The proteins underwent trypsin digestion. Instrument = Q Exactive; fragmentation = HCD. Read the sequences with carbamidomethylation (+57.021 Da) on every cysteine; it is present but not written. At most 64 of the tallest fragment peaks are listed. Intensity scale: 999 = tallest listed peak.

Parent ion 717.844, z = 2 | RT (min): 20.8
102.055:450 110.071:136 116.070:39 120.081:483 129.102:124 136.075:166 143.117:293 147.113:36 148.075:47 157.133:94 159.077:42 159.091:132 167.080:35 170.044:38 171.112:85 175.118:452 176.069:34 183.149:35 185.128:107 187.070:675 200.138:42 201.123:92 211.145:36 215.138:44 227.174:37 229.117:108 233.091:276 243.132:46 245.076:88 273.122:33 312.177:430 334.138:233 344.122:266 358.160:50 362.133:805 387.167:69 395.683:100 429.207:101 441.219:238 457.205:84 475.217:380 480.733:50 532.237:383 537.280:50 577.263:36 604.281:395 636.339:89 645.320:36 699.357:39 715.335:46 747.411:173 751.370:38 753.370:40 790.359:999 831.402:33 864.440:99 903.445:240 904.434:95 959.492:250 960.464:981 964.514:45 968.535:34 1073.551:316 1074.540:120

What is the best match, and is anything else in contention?
[Formyl]-FGELGIWYEHR, strong, 90%

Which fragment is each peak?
[(790.359, "y5"), (960.464, "y7"), (362.133, "b3"), (187.070, "int GE"), (120.081, "imm F"), (175.118, "y1"), (102.055, "imm E"), (312.177, "y2"), (604.281, "y4"), (532.237, "b5"), (475.217, "b4"), (1073.551, "y8"), (143.117, "int LG-28"), (233.091, "b2"), (344.122, "b3-18"), (903.445, "y6"), (441.219, "y3"), (334.138, "a3"), (136.075, "imm Y"), (110.071, "imm H"), (159.091, "imm W"), (395.683, "y5(2+)"), (171.112, "int LG"), (457.205, "b4-18"), (387.167, "y5-17(2+)"), (480.733, "y7(2+)"), (537.280, "y8(2+)"), (148.075, "a1"), (243.132, "int EL"), (215.138, "int EL-28"), (159.077, "int GE-28"), (645.320, "b6"), (176.069, "b1"), (831.402, "b7")]

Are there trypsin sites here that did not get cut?
No missed sites.